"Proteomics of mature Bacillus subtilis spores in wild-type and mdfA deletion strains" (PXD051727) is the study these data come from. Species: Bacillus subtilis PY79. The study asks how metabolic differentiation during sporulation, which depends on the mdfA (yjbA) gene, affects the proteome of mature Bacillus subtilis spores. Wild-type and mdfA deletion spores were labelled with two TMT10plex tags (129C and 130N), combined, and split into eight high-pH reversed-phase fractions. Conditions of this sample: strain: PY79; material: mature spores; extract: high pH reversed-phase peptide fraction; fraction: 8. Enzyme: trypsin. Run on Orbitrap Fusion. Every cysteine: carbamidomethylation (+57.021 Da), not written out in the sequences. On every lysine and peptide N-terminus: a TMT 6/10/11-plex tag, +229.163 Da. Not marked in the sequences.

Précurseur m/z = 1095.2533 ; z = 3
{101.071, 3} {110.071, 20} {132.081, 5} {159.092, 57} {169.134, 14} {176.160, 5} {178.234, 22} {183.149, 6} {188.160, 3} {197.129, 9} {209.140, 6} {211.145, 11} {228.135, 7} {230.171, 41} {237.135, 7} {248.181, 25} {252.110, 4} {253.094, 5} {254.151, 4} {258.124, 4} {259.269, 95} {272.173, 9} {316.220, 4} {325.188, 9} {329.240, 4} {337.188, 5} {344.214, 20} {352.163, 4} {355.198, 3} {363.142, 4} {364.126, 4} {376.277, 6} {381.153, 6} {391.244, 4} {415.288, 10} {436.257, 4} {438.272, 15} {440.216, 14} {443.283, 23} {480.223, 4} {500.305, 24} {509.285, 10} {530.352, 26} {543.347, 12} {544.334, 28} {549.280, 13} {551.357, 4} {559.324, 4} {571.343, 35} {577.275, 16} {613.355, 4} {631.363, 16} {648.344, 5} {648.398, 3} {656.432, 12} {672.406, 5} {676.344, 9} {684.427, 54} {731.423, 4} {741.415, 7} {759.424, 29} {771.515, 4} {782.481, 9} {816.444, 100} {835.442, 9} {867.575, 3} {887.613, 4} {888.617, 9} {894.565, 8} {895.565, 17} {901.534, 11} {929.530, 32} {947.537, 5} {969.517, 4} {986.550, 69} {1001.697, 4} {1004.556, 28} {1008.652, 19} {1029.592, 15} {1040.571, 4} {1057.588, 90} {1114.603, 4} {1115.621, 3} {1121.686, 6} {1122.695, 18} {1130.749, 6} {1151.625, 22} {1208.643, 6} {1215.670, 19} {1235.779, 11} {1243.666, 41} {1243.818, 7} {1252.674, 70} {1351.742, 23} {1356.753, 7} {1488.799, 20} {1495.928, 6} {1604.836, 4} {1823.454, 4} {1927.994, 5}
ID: NVTSQGIGAWIPVQDHVTFGFQLSSLPR (0.99)
PTMs: only the fixed ones
Elemental formula: C147[13C]4H232N39[15N]O42
Error: +0.9 ppm
Matched intensity: 64%
Cleavages seen: 20 of 27
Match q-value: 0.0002
Protein: Uncharacterized protein YfkD (yfkD, O34579)
Residues: 237-264
Order not fixed by the main ion series: P12-D15, F21-Q22, S24-L26, P27-R28
Peak identities:
immonium Q 101.071
immonium H 110.071
immonium W 159.092
int(PV-CO) 169.134
int(IP-CO) 183.149
int(PV) 197.129
int(HV-CO) 209.140
int(IP) 211.145
y4-NH3^2+ 228.135
tag ion 230.171
int(HV) 237.135
int(DH) 253.094
int(AW) 258.124
y2 272.173
a1 316.220
int(PVQ) 325.188
b1 344.214
int(DHV) 352.163
int(QDH) 381.153
a2 415.288
int(IPVQ) 438.272
int(PVQD) 440.216
b2 443.283
int(VQDH) 480.223
b3 544.334
y5 559.324
int(PVQDH) 577.275
b4-H2O 613.355
b4 631.363
y6 672.406
int(PVQDHV) 676.344
a5 731.423
b5-H2O 741.415
b5 759.424
b6 816.444
a7 901.534
b7 929.530
y8 947.537
b8-NH3 969.517
b8 986.550
y9 1004.556
a9 1029.592
b9-NH3 1040.571
b9 1057.588
y10 1151.625
a10 1215.670
b10 1243.666
y11 1252.674
y12 1351.742
b11 1356.753
y13 1488.799
y17 1927.994